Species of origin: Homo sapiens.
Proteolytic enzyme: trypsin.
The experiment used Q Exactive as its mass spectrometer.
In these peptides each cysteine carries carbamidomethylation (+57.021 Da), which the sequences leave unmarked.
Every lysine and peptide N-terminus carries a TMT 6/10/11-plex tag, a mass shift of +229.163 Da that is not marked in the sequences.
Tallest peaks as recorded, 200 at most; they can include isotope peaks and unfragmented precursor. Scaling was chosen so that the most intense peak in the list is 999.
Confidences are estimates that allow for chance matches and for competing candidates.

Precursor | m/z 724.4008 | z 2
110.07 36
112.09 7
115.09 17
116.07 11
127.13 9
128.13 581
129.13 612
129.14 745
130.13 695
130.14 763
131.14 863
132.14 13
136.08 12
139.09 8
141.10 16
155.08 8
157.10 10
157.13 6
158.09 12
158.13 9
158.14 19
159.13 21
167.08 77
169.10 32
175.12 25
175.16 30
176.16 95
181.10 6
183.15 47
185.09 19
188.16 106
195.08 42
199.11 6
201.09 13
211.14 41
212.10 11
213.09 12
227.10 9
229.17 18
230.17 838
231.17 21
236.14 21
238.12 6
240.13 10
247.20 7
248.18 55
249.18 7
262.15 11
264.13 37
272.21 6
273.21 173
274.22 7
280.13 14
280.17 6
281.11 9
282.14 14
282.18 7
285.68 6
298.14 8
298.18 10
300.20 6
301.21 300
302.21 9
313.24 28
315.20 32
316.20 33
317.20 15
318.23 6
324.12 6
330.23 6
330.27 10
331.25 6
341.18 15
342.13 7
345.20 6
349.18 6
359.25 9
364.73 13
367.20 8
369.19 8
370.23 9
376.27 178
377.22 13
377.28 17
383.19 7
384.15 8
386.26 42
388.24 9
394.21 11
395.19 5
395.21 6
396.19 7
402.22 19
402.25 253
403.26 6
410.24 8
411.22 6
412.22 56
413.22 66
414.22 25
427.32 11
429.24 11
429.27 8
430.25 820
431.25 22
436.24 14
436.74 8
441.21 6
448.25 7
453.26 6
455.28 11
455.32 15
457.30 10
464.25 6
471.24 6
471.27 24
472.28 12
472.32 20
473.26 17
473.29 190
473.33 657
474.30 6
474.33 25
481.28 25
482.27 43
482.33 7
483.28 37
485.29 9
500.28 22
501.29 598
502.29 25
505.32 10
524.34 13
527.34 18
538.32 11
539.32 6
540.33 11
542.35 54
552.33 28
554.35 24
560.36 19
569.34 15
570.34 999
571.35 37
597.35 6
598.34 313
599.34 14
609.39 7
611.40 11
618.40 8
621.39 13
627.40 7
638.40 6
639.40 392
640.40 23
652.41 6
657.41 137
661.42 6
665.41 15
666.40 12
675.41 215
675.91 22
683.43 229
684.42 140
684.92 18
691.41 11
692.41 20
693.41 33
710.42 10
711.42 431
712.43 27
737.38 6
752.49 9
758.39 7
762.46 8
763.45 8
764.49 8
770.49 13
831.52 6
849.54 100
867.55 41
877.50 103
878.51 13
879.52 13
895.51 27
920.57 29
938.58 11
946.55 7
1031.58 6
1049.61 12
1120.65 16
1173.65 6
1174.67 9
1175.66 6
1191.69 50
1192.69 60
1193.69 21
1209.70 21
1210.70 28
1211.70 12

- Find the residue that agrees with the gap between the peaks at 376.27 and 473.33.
  A difference of 97.06 is observed; it matches proline (P), residue mass 97.05.

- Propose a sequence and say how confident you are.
  #1 AEAPLPS[Phospho]PK: confident

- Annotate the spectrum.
  376.27 (y1) | 473.33 (y2) | 737.38 (y4) | 369.19 (y4(2+)) | 301.21 (b1) | 430.25 (b2) | 501.29 (b3) | 598.34 (b4) | 711.42 (b5) | 359.25 (y1-NH3) | 455.32 (y2-H2O) | 542.35 (y3-H3PO4) | 639.40 (y4-H3PO4) | 752.49 (y5-H3PO4) | 849.54 (y6-H3PO4) | 920.57 (y7-H3PO4) | 1049.61 (y8-H3PO4) | 693.41 (b5-H2O) | 877.50 (b7-H3PO4) | 273.21 (a1) | 402.25 (a2) | 473.29 (a3) | 570.34 (a4) | 683.43 (a5) | 675.41 (p-H3PO4(2+)) | 141.10 (internal AP-CO) | 169.10 (internal AP) | 183.15 (internal PL-CO) | 201.09 (internal EA) | 211.14 (internal PL) | 280.13 (internal EAP-H2O) | 282.18 (internal APL) | 298.14 (internal EAP) | 411.22 (internal EAPL) | 230.17 (tag ion) | 127.13 (tag reporter) | 128.13 (tag reporter) | 129.13 (tag reporter) | 129.14 (tag reporter) | 130.13 (tag reporter) | 130.14 (tag reporter) | 131.14 (tag reporter) | 132.14 (tag reporter M+1) | 231.17 (tag ion M+1) | 274.22 (a1 M+1) | 302.21 (b1 M+1) | 377.28 (y1 M+1) | 403.26 (a2 M+1) | 431.25 (b2 M+1) | 474.33 (y2 M+1) | 502.29 (b3 M+1) | 571.35 (a4 M+1) | 599.34 (b4 M+1) | 640.40 (y4-H3PO4 M+1) | 675.91 (p-H3PO4(2+) M+1) | 712.43 (b5 M+1) | 878.51 (b7-H3PO4 M+1) | 879.52 (b7-H3PO4 M+2)

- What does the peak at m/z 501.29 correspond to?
  That peak, m/z 501.29, is b3: the first 3 residues (AEA), charge 1+.

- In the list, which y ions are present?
  y1, y2 and y4.

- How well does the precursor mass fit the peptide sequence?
  The deviation from the calculated m/z of 724.4017 is -1.3 ppm.

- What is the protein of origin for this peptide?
  Neuroblast differentiation-associated protein AHNAK (AHNAK, Q09666), residues 5104 to 5112.